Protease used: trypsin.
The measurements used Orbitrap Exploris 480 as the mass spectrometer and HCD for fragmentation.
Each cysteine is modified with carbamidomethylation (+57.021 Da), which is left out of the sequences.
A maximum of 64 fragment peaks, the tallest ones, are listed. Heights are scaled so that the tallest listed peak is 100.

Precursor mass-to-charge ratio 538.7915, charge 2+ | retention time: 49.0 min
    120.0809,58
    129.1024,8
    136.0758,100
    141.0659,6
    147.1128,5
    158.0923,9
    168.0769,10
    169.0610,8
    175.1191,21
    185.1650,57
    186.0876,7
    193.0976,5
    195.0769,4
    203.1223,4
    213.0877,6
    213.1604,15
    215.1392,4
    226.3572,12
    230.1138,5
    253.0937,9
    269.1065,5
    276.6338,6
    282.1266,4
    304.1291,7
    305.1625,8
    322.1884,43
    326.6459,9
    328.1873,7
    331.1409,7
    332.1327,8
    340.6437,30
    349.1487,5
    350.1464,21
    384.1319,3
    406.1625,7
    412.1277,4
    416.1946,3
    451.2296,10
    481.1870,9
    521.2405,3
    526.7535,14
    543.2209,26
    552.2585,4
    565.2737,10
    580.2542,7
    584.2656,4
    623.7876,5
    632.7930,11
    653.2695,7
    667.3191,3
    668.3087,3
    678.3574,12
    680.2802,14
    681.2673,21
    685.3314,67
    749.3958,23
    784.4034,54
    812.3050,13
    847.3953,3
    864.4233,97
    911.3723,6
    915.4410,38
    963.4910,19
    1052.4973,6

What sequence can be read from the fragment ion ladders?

Charge 2+ and m/z 538.7915 put the neutral mass of the precursor at 1075.568 Da.

y series, C-terminal end first, starting from the mass of water plus a proton (19.018):
y1 175.1191: +156.1013 = R
y2 322.1884: +147.0693 = F
y3 451.2296: +129.0412 = E
y4 565.2737: +114.0441 = N
y5 678.3574: +113.0837 = L/I
y6 749.3958: +71.0384 = A
y7 864.4233: +115.0275 = D
y8 963.4910: +99.0677 = V
Going from the last y ion to the whole peptide (MH+): 113.08 = L/I

b ladder as read from the N-terminus, with a proton (1.007) as the base:
b2 213.1604: +212.1531 = maybe L/I + V; order not shown
b3 328.1873: +115.0269 = D

The matched peptide reads IVDALNEFR and has a calculated mass of 1075.566 Da. Telling L from I takes more than these masses.

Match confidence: 99%
Fragment assignments: 175.1191 (y1 +R); 322.1884 (y2 +F); 451.2296 (y3 +E); 565.2737 (y4 +N); 678.3574 (y5 +L); 749.3958 (y6 +A); 864.4233 (y7 +D); 963.4910 (y8 +V); 213.1604 (b2 +IV); 328.1873 (b3 +D); 158.0923 (y1-17); 305.1625 (y2-17); 847.3953 (y7-17); 185.1650 (a2); 120.0809 (immonium F)
Another precursor seems to contribute: QGYPDHMVFSEFR/3 at m/z 538.25, with 186.0876 (b2); 349.1487 (b3); 685.3314 (y5); 784.4034 (y6); 915.4410 (y7); 1052.4973 (y8)